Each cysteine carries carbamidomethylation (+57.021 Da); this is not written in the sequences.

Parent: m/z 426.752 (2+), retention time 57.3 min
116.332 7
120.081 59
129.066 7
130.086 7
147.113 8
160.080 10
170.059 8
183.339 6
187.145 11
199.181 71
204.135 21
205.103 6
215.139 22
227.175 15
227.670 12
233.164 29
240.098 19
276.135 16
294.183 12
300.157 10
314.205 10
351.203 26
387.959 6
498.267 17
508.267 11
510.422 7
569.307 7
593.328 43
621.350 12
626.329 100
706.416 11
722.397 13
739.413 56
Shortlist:
1. ILGAFFGK [0.99]
Modifications: none; Bonds covered: 7 of 7; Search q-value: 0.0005; Precursor neutral mass: 851.489 Da; Residues whose order the peaks leave open: none
Peak labels:
120.081 imm(F)
129.066 GA internal
130.086 y1-17
147.113 y1
199.181 a2
204.135 y2
227.175 b2
276.135 GAF internal
351.203 y3
498.267 y4
569.307 y5
626.329 y6
739.413 y7

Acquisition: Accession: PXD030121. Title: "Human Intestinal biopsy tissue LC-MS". In terms of species, the sample is from Homo sapiens. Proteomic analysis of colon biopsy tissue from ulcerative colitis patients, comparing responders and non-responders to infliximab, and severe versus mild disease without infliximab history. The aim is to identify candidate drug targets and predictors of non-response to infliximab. Proteins were proteolysed with trypsin. The fragmentation method was HCD, and the measurements were made on Orbitrap Exploris 480.